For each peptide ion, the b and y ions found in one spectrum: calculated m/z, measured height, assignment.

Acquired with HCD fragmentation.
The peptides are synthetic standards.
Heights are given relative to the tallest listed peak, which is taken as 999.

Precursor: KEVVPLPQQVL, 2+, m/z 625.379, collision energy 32
132.102	90	y1
231.170	170	y2
258.145	130	b2
333.713	10	b6^2+
357.213	160	b3
359.229	60	y3
382.239	40	b7^2+
446.269	80	b8^2+
456.282	659	b4
510.298	220	b9^2+
553.334	40	b5
559.832	50	b10^2+
584.340	470	y5
666.419	999	b6
697.424	30	y6
763.471	50	b7
794.477	230	y7
891.530	290	b8
893.545	40	y8
1019.588	470	b9
1118.657	40	b10

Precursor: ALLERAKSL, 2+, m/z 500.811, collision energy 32
132.102	140	y1
185.128	529	b2
219.134	420	y2
298.213	60	b3
347.229	40	y3
352.208	50	y6^2+
391.748	40	b7^2+
408.751	400	y7^2+
418.266	20	y4
427.255	10	b4
435.264	370	b8^2+
465.293	290	y8^2+
574.367	120	y5
583.356	70	b5
654.393	40	b6
703.410	470	y6
782.488	380	b7
816.494	999	y7
869.520	30	b8
929.578	50	y8

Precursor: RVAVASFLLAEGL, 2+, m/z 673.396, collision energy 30
132.102	300	y1
189.123	330	y2
318.166	120	y3
327.214	20	b3
366.214	140	b7^2+
389.203	110	y4
422.756	659	b8^2+
426.282	60	b4
479.298	440	b9^2+
497.319	90	b5
502.287	60	y5
514.816	160	b10^2+
579.338	30	b11^2+
584.352	80	b6
607.848	20	b12^2+
731.420	549	b7
844.504	999	b8
957.588	559	b9
1028.625	390	b10
1157.668	160	b11
1214.689	90	b12